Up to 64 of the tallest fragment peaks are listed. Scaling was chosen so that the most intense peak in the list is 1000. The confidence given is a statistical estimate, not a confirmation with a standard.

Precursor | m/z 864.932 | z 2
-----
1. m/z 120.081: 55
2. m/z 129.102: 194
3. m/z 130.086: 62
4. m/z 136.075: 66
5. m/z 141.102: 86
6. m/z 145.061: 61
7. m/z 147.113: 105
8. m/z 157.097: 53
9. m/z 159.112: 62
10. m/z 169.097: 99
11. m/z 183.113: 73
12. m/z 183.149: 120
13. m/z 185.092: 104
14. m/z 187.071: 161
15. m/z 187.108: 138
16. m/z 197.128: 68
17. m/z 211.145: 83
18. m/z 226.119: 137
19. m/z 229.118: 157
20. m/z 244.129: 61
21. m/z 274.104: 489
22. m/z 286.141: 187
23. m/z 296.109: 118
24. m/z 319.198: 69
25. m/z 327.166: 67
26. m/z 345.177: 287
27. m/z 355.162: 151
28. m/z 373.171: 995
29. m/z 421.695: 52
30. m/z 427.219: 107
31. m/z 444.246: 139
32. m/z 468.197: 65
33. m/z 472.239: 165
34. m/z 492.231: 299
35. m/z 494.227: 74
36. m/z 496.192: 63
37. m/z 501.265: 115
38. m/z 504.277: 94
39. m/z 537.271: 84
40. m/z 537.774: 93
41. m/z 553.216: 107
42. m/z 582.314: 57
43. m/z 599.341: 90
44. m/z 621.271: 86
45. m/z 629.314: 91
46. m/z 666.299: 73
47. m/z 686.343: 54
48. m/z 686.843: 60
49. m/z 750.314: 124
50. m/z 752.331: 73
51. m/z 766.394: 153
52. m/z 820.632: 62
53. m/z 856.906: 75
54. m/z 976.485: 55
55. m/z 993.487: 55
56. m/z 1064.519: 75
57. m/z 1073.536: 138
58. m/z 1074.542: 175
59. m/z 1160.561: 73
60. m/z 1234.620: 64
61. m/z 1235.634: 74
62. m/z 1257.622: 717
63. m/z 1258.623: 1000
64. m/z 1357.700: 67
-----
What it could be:
1) VSGEVPSPLLEEPVC[Methylthio]K	0.99
Theoretical neutral mass: 1727.8474 Da
Matched intensity: 78%
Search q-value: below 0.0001
Protein match: Glucose-6-phosphate isomerase (LOC103514039, A0A1S3DAU5)
Order not fixed by the main ion series: V1-S2, P13-V14
What each peak is:
-----
1. m/z 120.081: 55 [unassigned]
2. m/z 129.102: 194 [y1-H2O]
3. m/z 130.086: 62 [y1-NH3]
4. m/z 136.075: 66 [unassigned]
5. m/z 141.102: 86 [unassigned]
6. m/z 145.061: 61 [internal-SG]
7. m/z 147.113: 105 [y1]
8. m/z 157.097: 53 [internal-PS-CO]
9. m/z 159.112: 62 [a2]
10. m/z 169.097: 99 [b2-H2O]
11. m/z 183.113: 73 [unassigned]
12. m/z 183.149: 120 [internal-PL-CO]
13. m/z 185.092: 104 [internal-PS]
14. m/z 187.071: 161 [internal-GE]
15. m/z 187.108: 138 [b2]
16. m/z 197.128: 68 [internal-VP]
17. m/z 211.145: 83 [internal-PL]
18. m/z 226.119: 137 [b3-H2O]
19. m/z 229.118: 157 [internal-EV]
20. m/z 244.129: 61 [b3]
21. m/z 274.104: 489 [internal-SGE]
22. m/z 286.141: 187 [internal-GEV]
23. m/z 296.109: 118 [y2]
24. m/z 319.198: 69 [unassigned]
25. m/z 327.166: 67 [unassigned]
26. m/z 345.177: 287 [a4]
27. m/z 355.162: 151 [b4-H2O]
28. m/z 373.171: 995 [b4]
29. m/z 421.695: 52 [unassigned]
30. m/z 427.219: 107 [unassigned]
31. m/z 444.246: 139 [a5]
32. m/z 468.197: 65 [unassigned]
33. m/z 472.239: 165 [b5]
34. m/z 492.231: 299 [y4]
35. m/z 494.227: 74 [unassigned]
36. m/z 496.192: 63 [unassigned]
37. m/z 501.265: 115 [unassigned]
38. m/z 504.277: 94 [unassigned]
39. m/z 537.271: 84 [y9^2+]
40. m/z 537.774: 93 [y9^2+ 13C]
41. m/z 553.216: 107 [unassigned]
42. m/z 582.314: 57 [internal-PLLEE]
43. m/z 599.341: 90 [unassigned]
44. m/z 621.271: 86 [y5]
45. m/z 629.314: 91 [y11^2+]
46. m/z 666.299: 73 [unassigned]
47. m/z 686.343: 54 [unassigned]
48. m/z 686.843: 60 [unassigned]
49. m/z 750.314: 124 [y6]
50. m/z 752.331: 73 [unassigned]
51. m/z 766.394: 153 [unassigned]
52. m/z 820.632: 62 [unassigned]
53. m/z 856.906: 75 [unassigned]
54. m/z 976.485: 55 [y8]
55. m/z 993.487: 55 [unassigned]
56. m/z 1064.519: 75 [unassigned]
57. m/z 1073.536: 138 [y9]
58. m/z 1074.542: 175 [y9 13C]
59. m/z 1160.561: 73 [y10]
60. m/z 1234.620: 64 [unassigned]
61. m/z 1235.634: 74 [unassigned]
62. m/z 1257.622: 717 [y11]
63. m/z 1258.623: 1000 [y11 13C]
64. m/z 1357.700: 67 [unassigned]
-----

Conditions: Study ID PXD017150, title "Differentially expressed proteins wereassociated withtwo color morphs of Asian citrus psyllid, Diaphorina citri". The sample comes from Diaphorina citri. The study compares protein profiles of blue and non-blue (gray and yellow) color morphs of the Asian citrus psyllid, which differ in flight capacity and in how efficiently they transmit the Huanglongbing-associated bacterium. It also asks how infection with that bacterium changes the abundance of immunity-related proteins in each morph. Proteolytic enzyme: trypsin. MS used: Q Exactive.